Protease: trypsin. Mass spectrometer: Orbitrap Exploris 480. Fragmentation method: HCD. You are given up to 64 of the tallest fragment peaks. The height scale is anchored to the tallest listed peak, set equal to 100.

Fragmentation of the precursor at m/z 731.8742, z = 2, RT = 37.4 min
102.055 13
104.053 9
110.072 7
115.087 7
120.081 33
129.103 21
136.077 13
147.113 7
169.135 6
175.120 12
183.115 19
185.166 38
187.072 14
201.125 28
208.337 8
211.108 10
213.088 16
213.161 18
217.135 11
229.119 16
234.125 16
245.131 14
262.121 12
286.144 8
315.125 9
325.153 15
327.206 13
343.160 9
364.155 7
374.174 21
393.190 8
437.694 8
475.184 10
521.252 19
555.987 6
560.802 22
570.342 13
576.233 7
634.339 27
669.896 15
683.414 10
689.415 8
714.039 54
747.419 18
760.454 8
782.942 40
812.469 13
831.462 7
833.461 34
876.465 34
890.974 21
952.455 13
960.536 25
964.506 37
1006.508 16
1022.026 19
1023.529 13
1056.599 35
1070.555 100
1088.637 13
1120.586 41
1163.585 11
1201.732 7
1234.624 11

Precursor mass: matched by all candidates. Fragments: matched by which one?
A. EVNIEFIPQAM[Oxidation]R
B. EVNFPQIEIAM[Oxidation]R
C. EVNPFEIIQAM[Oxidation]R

C fits best.

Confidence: 99%
Fragment assignments:
175.120 → y1
393.190 → y3
521.252 → y4
634.339 → y5
747.419 → y6
876.465 → y7
1023.529 → y8
1120.586 → y9
560.802 → y9++
1234.624 → y10
229.119 → b2
343.160 → b3
1070.555 → b9
570.342 → y5-CH4SO
812.469 → y7-CH4SO
1006.508 → y8-NH3
211.108 → b2-H2O
325.153 → b3-H2O
102.055 → a1
201.125 → a2
374.174 → int PFE
104.053 → immonium M
120.081 → immonium F
Probable co-eluting peptide: VINFGAGEPDFDTPEHIKEAAMAAIRK (4+, m/z 732.63): y1 147.113, b2 213.161, b3 327.206, y6 689.415, y7 760.454, y9 960.536